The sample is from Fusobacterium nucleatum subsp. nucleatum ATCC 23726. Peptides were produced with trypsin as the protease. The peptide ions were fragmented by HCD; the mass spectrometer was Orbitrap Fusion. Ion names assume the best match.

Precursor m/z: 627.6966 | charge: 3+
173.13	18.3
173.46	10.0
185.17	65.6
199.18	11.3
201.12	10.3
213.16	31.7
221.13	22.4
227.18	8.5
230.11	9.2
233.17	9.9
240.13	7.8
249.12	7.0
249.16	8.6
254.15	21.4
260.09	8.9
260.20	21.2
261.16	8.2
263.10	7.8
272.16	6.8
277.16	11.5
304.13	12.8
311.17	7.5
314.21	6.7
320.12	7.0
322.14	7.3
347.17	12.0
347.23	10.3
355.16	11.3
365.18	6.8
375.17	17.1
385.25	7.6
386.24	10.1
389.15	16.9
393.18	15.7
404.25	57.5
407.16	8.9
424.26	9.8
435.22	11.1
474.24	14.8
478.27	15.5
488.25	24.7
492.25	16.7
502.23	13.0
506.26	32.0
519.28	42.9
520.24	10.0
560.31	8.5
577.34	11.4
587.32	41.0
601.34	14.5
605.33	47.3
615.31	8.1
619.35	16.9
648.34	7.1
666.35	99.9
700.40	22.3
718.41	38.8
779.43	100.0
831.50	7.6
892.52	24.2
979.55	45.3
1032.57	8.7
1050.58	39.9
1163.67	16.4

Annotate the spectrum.
y2 260.20
y3 347.23
y4 404.25
y5 519.28
y6 666.35
y7 779.43
y8 892.52
y9 979.55
y10 1050.58
y11 1163.67
b2 213.16
b6 605.33
b7 718.41
b8 831.50
y4-H2O 386.24
y6-H2O 648.34
y10-H2O 1032.57
b5-H2O 424.26
b6-H2O 587.32
b7-H2O 700.40
a2 185.17
a6 577.34
int SI-CO 173.13
int II-CO 199.18
int SI 201.12
int II 227.18
int AGT 230.11
int LF-CO 233.17
int YI-CO 249.16
int IAS-H2O 254.15
int DGS 260.09
int LF 261.16
int FD 263.10
int IAS 272.16
int YI 277.16
int GTY-H2O 304.13
int SIL 314.21
int FDG 320.12
int GTY 322.14
int IIAS 385.25
int AGTY 393.18
int FDGS 407.16
int GTYI 435.22

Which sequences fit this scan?
IVAGTYIIASILFDGSIK
Posterior probability: 99%
Could also be: none close

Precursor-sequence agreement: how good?
The error is +1.1 ppm relative to the theoretical m/z of 627.6959.

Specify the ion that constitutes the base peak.
The peak at m/z 779.43 is the ion y7, which here means the last 7 residues (LFDGSIK), charge 1+.

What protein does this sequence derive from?
UDP-N-acetylglucosamine 1-carboxyvinyltransferase (murA, Q8RIQ1), residues 236 to 253.